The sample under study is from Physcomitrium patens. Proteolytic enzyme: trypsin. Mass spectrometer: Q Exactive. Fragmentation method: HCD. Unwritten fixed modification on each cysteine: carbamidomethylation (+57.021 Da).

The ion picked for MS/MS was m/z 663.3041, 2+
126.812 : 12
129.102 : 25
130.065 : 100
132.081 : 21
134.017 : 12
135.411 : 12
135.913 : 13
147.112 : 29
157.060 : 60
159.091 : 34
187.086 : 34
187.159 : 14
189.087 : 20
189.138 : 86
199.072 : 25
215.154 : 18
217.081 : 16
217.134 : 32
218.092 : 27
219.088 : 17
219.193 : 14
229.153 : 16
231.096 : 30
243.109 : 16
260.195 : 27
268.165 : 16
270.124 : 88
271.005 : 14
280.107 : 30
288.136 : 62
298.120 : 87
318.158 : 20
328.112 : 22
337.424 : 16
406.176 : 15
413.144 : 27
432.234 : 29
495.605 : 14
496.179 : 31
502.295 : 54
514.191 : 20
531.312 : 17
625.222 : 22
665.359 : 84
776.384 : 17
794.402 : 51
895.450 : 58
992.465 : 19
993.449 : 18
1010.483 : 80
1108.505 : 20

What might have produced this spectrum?
1. EWDTEYNQLK (confidence 99%)

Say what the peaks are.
{"129.102": "y_1-H2O", "147.112": "y_1", "159.091": "immonium W", "189.087": "int DT-CO", "199.072": "int DT-H2O", "217.081": "int DT", "231.096": "int TE", "243.109": "int NQ", "260.195": "y_2", "288.136": "a_2", "298.120": "b_2-H2O", "413.144": "b_3-H2O", "502.295": "y_4", "514.191": "b_4-H2O", "665.359": "y_5", "776.384": "y_6-H2O", "794.402": "y_6", "895.450": "y_7", "992.465": "y_8-H2O", "993.449": "y_8-NH3", "1010.483": "y_8"}

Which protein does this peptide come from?
Phosphatidic acid phosphatase type 2/haloperoxidase domain-containing protein (LOC112283674, A9TAS6), residues 223 to 232.